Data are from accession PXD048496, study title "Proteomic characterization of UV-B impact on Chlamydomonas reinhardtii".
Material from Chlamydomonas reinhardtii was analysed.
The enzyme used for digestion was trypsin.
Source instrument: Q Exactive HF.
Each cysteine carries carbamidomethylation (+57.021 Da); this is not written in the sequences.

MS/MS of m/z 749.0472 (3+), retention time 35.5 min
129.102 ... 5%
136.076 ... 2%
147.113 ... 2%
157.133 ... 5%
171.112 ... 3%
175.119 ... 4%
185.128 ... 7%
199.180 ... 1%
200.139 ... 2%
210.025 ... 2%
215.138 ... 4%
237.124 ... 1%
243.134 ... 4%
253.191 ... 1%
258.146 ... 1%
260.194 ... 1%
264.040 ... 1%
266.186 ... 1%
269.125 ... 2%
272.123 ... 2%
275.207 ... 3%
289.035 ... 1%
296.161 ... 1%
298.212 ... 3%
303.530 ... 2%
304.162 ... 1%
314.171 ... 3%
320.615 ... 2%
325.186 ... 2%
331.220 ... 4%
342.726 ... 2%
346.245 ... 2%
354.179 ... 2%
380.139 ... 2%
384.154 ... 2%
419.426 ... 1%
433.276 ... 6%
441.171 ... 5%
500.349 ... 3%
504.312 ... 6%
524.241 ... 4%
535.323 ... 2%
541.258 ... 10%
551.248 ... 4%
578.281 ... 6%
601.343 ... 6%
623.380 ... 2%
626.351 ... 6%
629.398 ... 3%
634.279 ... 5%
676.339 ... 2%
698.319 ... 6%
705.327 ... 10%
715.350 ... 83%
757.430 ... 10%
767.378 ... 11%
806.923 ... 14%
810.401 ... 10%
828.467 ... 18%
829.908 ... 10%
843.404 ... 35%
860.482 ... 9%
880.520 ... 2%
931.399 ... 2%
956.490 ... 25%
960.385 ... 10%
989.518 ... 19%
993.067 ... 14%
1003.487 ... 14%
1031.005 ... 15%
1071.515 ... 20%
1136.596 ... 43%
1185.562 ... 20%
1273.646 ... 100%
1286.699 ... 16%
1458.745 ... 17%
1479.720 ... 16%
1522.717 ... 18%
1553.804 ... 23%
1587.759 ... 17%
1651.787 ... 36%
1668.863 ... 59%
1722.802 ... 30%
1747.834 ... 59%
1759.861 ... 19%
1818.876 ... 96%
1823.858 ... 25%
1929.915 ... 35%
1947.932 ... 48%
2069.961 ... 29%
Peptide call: ALIEAGASCVHFEDQLASAKK (0.99)
PTMs: only the fixed ones | Calculated mass: 2244.1209 Da | Error: -0.5 ppm | Precursor neutral mass: 2244.120 Da | Order taken from the database: A1-L2, G6-A7, S8-V10, D14-L16
Labelled peaks:
| m/z | ion |
|---|---|
| 1273.646 | y11 |
| 1818.876 | y17 |
| 1747.834 | y16 |
| 1947.932 | y18 |
| 1136.596 | y10 |
| 1929.915 | y18-H2O |
| 989.518 | y9 |
| 1031.005 | y19^2 |
| 810.401 | y14^2 |
| 860.482 | y8 |
| 185.128 | b2 |
| 433.276 | y4 |
| 626.351 | b7 |
| 504.312 | y5 |
| 129.102 | y1-H2O |
| 157.133 | a2 |
| 298.212 | b3 |
| 275.207 | y2 |
| 314.171 | int. IEA |
| 346.245 | y3 |
| 147.113 | y1 |
| 296.161 | int. IEA-H2O |